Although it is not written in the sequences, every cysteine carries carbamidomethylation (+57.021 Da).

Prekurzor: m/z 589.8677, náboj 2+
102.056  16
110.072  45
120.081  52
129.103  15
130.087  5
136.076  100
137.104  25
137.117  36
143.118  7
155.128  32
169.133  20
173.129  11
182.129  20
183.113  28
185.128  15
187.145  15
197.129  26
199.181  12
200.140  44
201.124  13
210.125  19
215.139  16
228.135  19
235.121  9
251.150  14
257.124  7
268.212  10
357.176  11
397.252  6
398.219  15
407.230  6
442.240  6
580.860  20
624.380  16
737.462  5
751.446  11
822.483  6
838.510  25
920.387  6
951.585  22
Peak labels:
155.128 → y1 +K(+8)
268.212 → y2 +L
397.252 → y3 +E
624.380 → y5 +LN
737.462 → y6 +L
838.510 → y7 +T
951.585 → y8 +I
228.135 → b2 +QV
137.117 → y1-H2O
210.125 → b2-H2O
200.140 → a2
580.860 → p-H2O 2+
357.176 → int LNE
102.056 → immonium E
Candidate peptides:
* QVITLLNELK(+8)	secure
Elemental formula: C47[13C]6H95N11[15N]2O16
Mass error: +4.0 ppm
Matched intensity: 36%
Protein match: 3-ketoacyl-CoA thiolase, peroxisomal (ACAA1, P09110)
Order not fixed by the main ion series: Q1-V2, L6-N7

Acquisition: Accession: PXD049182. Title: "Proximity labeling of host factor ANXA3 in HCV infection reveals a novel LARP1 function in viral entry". Experimental condition: organism: Homo sapiens; hepatitis C virus; strain: Huh7.5; material: cell lysate streptavidin pull-down; extract: biotinylated proteins, streptavidin enrichment, in-gel trypsin digest. Digestion of the proteins employed trypsin. Recorded with HCD fragmentation (instrument: Q Exactive).